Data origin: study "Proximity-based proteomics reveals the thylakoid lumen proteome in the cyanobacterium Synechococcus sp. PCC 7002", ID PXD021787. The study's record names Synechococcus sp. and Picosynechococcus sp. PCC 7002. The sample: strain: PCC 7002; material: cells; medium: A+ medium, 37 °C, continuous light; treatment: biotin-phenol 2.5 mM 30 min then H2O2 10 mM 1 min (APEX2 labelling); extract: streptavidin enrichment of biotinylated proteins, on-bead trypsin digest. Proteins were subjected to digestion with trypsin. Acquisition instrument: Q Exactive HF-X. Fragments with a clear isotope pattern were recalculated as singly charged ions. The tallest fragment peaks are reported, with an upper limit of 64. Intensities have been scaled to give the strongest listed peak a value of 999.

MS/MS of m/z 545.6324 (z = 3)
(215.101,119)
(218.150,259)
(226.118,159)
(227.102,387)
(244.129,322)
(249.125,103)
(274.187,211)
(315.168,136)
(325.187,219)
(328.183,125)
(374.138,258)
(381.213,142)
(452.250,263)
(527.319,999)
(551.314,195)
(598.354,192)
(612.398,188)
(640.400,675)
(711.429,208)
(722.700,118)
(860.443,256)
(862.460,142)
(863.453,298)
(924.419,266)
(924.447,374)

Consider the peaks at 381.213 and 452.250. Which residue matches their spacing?
The match is alanine (A): gap 71.037, residue mass 71.037.

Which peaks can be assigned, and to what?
{"int. DV": 215.10, "y2": 218.15, "b2-H2O": 226.12, "b2-NH3": 227.10, "b2": 244.13, "b3-H2O": 325.19, "int. PEM[+15.9949]": 374.14, "y3": 381.21, "y4": 452.25, "b5": 527.32, "y5": 551.31, "b6": 640.40, "y8": 924.45}

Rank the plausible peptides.
KDVLAIAPEM[+15.9949]VAYAK 99%

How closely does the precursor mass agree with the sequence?
The calculated m/z equals 545.6323; accordingly, the error equals +0.3 ppm.

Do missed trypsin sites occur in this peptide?
1 missed: after K1.

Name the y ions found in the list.
y2, y3, y4, y5 and y8.